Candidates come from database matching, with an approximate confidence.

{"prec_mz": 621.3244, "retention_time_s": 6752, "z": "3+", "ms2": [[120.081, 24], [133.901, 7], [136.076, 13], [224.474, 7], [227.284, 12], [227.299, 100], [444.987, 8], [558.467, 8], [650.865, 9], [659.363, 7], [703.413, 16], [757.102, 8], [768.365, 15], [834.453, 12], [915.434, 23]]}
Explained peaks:
- 120.081: imm F
- 703.413: y7
- 768.365: b7
- 834.453: y8
- 915.434: b8
Suggested sequence: DRAPVDNFIMGLASSIR
Estimated confidence: fairly high, 90%
Modifications: none
Theoretical neutral mass: 1860.9516 Da
Mass error: -0.1 ppm
Explained intensity: 33%
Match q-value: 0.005
Observed mass: 1860.951 Da
Order not fixed by the main ion series: D1-N7, G11-R17

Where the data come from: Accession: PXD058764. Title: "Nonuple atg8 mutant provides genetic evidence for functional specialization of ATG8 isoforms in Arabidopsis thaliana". The material is from Arabidopsis thaliana. Experimental condition: strain: Col-0; material: seedlings, 7-day-old; extract: streptavidin pull-down of biotinylated proteins, on-bead trypsin digest. Enzyme: trypsin. Data were collected with HCD fragmentation on Orbitrap Exploris 480.